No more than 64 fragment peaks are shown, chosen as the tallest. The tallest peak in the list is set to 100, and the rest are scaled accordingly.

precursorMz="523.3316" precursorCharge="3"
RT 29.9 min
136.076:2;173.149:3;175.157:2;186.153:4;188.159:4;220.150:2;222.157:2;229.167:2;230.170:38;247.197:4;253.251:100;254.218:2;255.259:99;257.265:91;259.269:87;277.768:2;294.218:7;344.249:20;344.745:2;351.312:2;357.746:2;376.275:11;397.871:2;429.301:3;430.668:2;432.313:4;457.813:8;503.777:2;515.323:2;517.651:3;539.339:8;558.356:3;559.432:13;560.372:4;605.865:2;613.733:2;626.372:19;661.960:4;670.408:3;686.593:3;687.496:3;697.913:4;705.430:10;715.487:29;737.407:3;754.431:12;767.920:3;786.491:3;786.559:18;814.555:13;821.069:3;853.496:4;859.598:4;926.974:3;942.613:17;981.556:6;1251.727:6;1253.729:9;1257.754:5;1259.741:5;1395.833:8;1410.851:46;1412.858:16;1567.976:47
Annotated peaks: 376.275 is y1 +K(tmt); 539.339 is y2 +Y; 626.372 is y3 +S; 754.431 is y4 +Q; 853.496 is y5 +V; 981.556 is y6 +Q; 294.218 is b1 2+ +(tmt)-K(tmt); 715.487 is b2 +Q; 814.555 is b3 +V; 942.613 is b4 +Q; 515.323 is b5 2+ +S; 737.407 is y4-NH3; 559.432 is a1; 687.496 is a2; 786.559 is a3; 517.651 is p-NH3 3+; 1567.976 is p; 136.076 is Imm-Y; 230.170 is cleaved tag
Best match: (tmt)-K(tmt)QVQSYK(tmt) (0.99)
Modifications: a TMT 6/10/11-plex tag on the N-terminus, a TMT 6/10/11-plex tag on K1 and a TMT 6/10/11-plex tag on K7
Chemical formula: C63[13C]12H125N14[15N]3O18
Theoretical neutral mass: 1566.9702 Da
Error: +1.8 ppm
Explained intensity: 30%
Bond coverage: 6 of 6
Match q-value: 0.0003
Order not shown by the fragments: none

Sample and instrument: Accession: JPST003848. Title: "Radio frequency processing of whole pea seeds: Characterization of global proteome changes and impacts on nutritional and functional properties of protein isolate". The sample was sourced from Lathyrus oleraceus subsp. oleraceus. Recorded for this sample: material: seed protein isolate. Digestion protease: trypsin. Instrument for these spectra: Q Exactive.